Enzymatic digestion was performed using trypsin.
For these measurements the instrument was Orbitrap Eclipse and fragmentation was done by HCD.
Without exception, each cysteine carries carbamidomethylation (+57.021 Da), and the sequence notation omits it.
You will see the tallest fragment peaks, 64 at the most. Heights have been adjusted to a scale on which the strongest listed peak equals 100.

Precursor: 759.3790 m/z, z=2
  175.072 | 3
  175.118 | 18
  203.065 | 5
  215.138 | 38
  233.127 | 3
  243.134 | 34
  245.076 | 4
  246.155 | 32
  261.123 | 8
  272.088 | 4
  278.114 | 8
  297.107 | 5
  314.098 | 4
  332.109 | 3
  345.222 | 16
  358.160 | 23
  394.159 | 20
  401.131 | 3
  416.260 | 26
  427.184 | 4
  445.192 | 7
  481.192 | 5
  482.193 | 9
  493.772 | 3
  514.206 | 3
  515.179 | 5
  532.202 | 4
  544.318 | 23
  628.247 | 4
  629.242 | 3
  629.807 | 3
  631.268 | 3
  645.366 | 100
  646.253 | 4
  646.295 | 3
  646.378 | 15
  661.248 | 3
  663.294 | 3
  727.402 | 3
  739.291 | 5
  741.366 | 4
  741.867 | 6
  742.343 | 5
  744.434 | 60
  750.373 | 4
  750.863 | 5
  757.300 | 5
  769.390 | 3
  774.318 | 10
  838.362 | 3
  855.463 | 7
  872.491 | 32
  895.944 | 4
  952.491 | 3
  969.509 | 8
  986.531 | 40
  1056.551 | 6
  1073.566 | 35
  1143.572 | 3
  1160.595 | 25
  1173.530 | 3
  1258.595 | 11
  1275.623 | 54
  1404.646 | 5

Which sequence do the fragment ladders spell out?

The 2+ precursor ion, m/z 759.3790, has neutral mass 1516.743 Da.

y series, read from the C-terminus, beginning at water plus a proton (19.018):
y1 175.118: +156.100 = R
y2 246.155: +71.037 = A
y3 345.222: +99.067 = V
y4 416.260: +71.038 = A
y5 544.318: +128.058 = Q
y6 645.366: +101.048 = T
y7 744.434: +99.068 = V
y8 872.491: +128.057 = Q
y9 986.531: +114.040 = N
y10 1073.566: +87.035 = S
y11 1160.595: +87.029 = S
y12 1275.623: +115.028 = D
How far from the last y ion to MH+? 242.13 = a gap, perhaps E + L/I, or K + N

For the b series, read from the N-terminus and start from a proton (1.007):
b2 243.134: +242.127 = a gap, perhaps E + L/I, or K + N
b3 358.160: +115.026 = D
b4 445.192: +87.032 = S
b? 774.318: +329.126 = an unresolved gap
b? 1173.530: +399.212 = an unresolved gap
Last b ion to whole peptide (MH+, less water): 326.21 = an unresolved gap

Result: [242.127]DSSNQVTQAVAR, incomplete where a mass is shown.

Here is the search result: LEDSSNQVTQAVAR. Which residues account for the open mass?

242.127 Da is LE, whose residues add up to 242.127.
Whole peptide: calculated 1516.748 Da, measured 1516.743.

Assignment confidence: 99%
Annotated peaks:
| m/z | ion |
|---|---|
| 645.366 | y6 |
| 744.434 | y7 |
| 1275.623 | y12 |
| 986.531 | y9 |
| 215.138 | a2 |
| 1073.566 | y10 |
| 243.134 | b2 |
| 246.155 | y2 |
| 872.491 | y8 |
| 416.260 | y4 |
| 1160.595 | y11 |
| 358.160 | b3 |
| 544.318 | y5 |
| 175.118 | y1 |
| 345.222 | y3 |
| 1258.595 | y12-NH3 |
| 774.318 | b7 |
| 969.509 | y9-NH3 |
| 445.192 | b4 |
| 855.463 | y8-NH3 |
| 757.300 | b7-NH3 |
| 750.863 | parent-NH3++ |
| 203.065 | internal DS |
| 314.098 | internal EDS-H2O |
| 750.373 | parent-H2O++ |
| 245.076 | internal ED |
| 427.184 | b4-H2O |
| 629.242 | b6-NH3 |
| 1143.572 | y11-NH3 |
| 629.807 | y12-NH3++ |
| 493.772 | y9++ |
| 727.402 | y7-NH3 |
| 332.109 | internal EDS |
| 1173.530 | b11 |
| 175.072 | internal SS |